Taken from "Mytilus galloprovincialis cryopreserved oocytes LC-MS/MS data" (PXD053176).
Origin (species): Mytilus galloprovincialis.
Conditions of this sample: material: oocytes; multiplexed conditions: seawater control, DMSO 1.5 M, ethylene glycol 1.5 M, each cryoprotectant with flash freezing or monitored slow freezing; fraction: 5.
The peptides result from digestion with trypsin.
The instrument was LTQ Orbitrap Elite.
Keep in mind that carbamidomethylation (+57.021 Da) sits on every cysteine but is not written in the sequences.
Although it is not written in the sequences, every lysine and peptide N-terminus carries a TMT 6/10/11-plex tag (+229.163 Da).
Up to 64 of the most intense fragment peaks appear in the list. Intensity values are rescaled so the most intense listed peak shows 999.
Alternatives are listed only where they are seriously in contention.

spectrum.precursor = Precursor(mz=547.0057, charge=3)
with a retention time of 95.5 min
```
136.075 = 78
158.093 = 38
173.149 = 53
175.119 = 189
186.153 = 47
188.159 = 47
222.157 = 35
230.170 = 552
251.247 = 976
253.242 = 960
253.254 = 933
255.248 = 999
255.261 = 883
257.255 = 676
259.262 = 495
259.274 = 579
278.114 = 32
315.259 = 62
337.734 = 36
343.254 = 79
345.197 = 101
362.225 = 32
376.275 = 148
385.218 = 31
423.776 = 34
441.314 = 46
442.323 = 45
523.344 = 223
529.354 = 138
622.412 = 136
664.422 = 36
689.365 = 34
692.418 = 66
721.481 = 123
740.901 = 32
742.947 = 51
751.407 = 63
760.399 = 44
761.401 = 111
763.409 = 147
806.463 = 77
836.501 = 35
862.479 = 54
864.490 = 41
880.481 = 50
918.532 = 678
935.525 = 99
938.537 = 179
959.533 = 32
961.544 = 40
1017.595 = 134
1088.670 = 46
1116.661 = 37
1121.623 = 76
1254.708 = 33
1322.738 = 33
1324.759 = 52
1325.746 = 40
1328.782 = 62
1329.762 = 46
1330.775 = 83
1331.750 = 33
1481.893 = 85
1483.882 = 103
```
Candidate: DKTDVVFK
Probability: 90%
Chemical formula: C67[13C]12H130N13[15N]3O20
Calculated monoisotopic mass: 1637.9961 Da
Error: -0.5 ppm
Explained intensity: 19%
Backbone bonds with an ion: 6 of 7
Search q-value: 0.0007
Organism: Mytilus galloprovincialis
Neutral mass: 1637.995 Da
Stretches of unproven order: K2-T3
Peak identities: y1 376.28; y2 523.34; y3 622.41; y4 721.48; y5 836.50; b1 345.20; b4 918.53; b5 1017.60; b6 1116.66; a6 1088.67; whole tag 230.17